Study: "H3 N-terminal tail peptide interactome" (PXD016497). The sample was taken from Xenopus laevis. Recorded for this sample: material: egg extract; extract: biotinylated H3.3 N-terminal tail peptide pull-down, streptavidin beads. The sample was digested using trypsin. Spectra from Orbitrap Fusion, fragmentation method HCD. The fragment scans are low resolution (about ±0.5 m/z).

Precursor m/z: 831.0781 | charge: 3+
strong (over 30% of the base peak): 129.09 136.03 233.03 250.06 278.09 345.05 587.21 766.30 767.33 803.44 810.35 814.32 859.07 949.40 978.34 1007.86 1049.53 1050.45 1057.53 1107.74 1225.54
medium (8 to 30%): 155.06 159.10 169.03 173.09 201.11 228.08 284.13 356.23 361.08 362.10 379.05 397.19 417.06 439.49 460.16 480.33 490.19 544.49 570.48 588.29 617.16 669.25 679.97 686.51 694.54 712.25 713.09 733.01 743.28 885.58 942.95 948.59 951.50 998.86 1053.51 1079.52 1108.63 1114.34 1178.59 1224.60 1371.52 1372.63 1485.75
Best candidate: NYTVEDGDIIFFKFNTPQQSK, probability 0.99
Mods: none | Formula: C114H167N27O36 | Mass error: +2.3 ppm | Bond coverage: 11 of 20 | Protein: Obg-like ATPase 1 (ola1, Q7ZWM6) | Location: 374-394 | Protein's organism: Xenopus laevis | Measured neutral mass: 2490.212 Da
Interpreted peaks: y4 (490.19), y5 (587.21), y8 (949.40), y10 (1224.60), y11 (1371.52), y11(2+) (686.51), y12(2+) (743.28), y15(2+) (885.58), y16(2+) (942.95), y17(2+) (1007.86), y18(2+) (1057.53), y19(2+) (1107.74), b2 (278.09), b3 (379.05), y1-18 (129.09), b3-18 (361.08), b4-18 (460.16), a2 (250.06), immonium Y (136.03)